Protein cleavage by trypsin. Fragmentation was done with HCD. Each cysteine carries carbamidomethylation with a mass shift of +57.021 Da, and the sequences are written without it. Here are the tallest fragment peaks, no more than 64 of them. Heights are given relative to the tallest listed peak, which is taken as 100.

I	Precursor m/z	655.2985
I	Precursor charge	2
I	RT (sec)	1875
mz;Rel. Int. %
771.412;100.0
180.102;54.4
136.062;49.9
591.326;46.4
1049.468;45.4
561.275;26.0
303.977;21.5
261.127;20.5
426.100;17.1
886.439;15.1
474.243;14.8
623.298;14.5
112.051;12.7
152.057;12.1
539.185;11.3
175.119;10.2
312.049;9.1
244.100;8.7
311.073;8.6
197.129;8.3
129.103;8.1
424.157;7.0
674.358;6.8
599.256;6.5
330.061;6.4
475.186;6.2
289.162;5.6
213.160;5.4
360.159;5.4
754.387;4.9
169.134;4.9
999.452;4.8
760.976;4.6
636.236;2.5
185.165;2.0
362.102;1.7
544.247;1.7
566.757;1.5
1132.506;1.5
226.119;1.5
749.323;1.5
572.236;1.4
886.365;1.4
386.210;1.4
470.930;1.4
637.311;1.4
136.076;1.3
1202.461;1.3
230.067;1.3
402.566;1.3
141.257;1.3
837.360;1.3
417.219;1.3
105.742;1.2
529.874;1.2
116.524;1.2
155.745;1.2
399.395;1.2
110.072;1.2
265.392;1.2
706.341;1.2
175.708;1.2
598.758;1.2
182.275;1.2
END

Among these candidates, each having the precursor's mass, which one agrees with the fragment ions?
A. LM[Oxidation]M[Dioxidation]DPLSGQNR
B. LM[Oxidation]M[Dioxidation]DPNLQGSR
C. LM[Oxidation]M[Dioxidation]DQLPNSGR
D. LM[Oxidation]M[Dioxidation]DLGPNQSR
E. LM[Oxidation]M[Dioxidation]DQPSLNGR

Answer: A
Matches (b and y ions) = 16 for A, 11 for B, 9 for C, 9 for D and 9 for E.

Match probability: 0.90
Assigned peaks:
m/z 771.412: y7
m/z 1049.468: y9
m/z 561.275: y5
m/z 261.127: b2
m/z 426.100: int M[Oxidation]M[Dioxidation]D
m/z 886.439: y8
m/z 474.243: y4
m/z 623.298: prec-CH4SO 2+
m/z 539.185: b4
m/z 175.119: y1
m/z 311.073: int M[Oxidation]M[Dioxidation]
m/z 197.129: b2-CH4SO
m/z 424.157: b3
m/z 674.358: y6
m/z 475.186: b4-CH4SO
m/z 289.162: y2
m/z 360.159: b3-CH4SO
m/z 754.387: y7-NH3
m/z 636.236: b5
m/z 544.247: y5-NH3
m/z 566.757: y10-CH4SO 2+
m/z 1132.506: y10-CH4SO
m/z 749.323: b6
m/z 572.236: b5-CH4SO
m/z 386.210: y7 2+
m/z 417.219: y3
m/z 598.758: y10 2+